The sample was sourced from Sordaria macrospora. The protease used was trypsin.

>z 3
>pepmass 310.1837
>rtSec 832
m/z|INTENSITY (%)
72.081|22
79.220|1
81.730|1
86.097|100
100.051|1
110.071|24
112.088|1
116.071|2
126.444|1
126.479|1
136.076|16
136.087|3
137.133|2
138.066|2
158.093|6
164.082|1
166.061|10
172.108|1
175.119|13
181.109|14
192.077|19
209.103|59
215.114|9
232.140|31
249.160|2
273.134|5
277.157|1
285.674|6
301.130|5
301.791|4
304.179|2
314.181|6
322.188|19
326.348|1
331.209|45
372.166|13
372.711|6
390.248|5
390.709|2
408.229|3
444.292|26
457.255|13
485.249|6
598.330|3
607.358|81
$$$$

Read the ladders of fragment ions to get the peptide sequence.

The precursor ion (m/z 310.1837, charge 3+) has a neutral mass of 927.529 Da.

Starting from water plus a proton (19.018), the y series reads from the C-terminus:
y1 175.119: +156.101 = R
y2 232.140: +57.021 = G
y3 331.209: +99.069 = V
y4 444.292: +113.083 = L/I
y5 607.358: +163.066 = Y
Intact peptide (MH+) less the final y ion: 321.18 = a gap that this step does not resolve

We read the b series from the N-terminus, starting from a proton (1.007):
b(n) 322.188: +321.181 = a gap that this step does not resolve
b(n) 485.249: +163.061 = Y
b(n) 598.330: +113.081 = L/I
Interval from the last b ion to the full peptide (MH+ less H2O): 312.20 = perhaps R + R

Reading, N- to C-terminus: [gap 321.181]YLVGR (unresolved stretches are given as masses). Leu and Ile weigh the same, so both are written L.

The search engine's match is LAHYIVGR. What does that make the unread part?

LAH weighs 321.180, for the gap of 321.181.
The peptide's calculated mass is 927.529 Da.

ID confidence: very high
Marked peaks:
ion	m/z
imm(L/I)	86.097
y5+	607.358
int(AH)	209.103
y3+	331.209
y2+	232.140
y4+	444.292
imm(H)	110.071
imm(V)	72.081
b3+	322.188
imm(Y)	136.076
int(AH-CO)	181.109
int(AHY)	372.166
a4+	457.255
y1+	175.119
y2-NH3+	215.114
b4+	485.249
y6++	372.711
y1-NH3+	158.093
y3-NH3+	314.181
int(HY)	301.130
int(HY-CO)	273.134
b5+	598.330
y7++	408.229
int(YI-CO)	249.160
y5++	304.179
int(YI)	277.157
imm(R-NH3)	112.088